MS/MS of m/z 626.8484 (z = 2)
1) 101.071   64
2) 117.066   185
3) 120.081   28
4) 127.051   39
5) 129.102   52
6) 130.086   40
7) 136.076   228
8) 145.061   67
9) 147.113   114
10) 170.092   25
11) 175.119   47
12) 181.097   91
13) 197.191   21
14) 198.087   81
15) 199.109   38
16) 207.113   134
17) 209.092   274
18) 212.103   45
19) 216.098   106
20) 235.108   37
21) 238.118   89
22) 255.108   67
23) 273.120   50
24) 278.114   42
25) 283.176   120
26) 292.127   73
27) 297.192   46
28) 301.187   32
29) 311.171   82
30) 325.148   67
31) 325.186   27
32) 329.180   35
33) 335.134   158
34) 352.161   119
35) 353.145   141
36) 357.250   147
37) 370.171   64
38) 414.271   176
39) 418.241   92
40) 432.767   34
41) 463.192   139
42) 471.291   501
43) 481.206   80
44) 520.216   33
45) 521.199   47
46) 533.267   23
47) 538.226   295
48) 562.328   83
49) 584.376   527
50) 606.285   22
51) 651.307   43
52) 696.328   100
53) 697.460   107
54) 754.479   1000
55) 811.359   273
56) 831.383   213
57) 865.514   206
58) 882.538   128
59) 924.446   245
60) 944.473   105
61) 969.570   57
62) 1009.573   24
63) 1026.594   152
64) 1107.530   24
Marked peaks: 147.113 is y1, 357.250 is y3, 414.271 is y4, 471.291 is y5, 584.376 is y6, 697.460 is y7, 754.479 is y8, 882.538 is y9, 969.570 is y10, 1026.594 is y11, 562.328 is y12^2, 129.102 is y1-H2O, 130.086 is y1-NH3, 865.514 is y9-NH3, 1009.573 is y11-NH3, 209.092 is b2-H2O, 353.145 is b4-H2O, 481.206 is b5-H2O, 538.226 is b6-H2O, 651.307 is b7-H2O, 199.109 is a2, 117.066 is int GS-CO, 127.051 is int GS-H2O, 145.061 is int GS, 212.103 is int GGP, 255.108 is int GSQ-H2O, 273.120 is int GSQ, 325.186 is int IGGP, 370.171 is int PGSQ, 101.071 is Imm-Q
Possible sequences: {"EPGSQGIIGGPLK": "very strong"}
Mods: none; Chemical formula: C55H93N15O18; Monoisotopic mass: 1251.6823 Da; Precursor error: -0.0 ppm; Share of listed intensity explained: 61%; Backbone bonds with an ion: 11 of 12; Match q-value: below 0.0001; Species: Sordaria macrospora; Stretches of unproven order: P11-L12
Probably co-isolated: GGTIIDYDGSVR (2+), giving 175.119 is y1, 216.098 is b3, 329.180 is b4, 418.241 is y4, 533.267 is y5, 696.328 is y6, 811.359 is y7, 924.446 is y8

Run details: This one is from Sordaria macrospora. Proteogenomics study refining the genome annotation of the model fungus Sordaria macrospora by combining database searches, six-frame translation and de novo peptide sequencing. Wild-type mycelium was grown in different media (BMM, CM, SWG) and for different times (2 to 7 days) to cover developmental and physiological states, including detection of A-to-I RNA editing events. Conditions of this sample: strain: R19027 (wild type); genotype: wild type; genome: PRJNA391581; material: mycelium; time: 7 days; medium: BMM liquid medium; method: trypsin digestion, pH 8. Digestion protease: trypsin.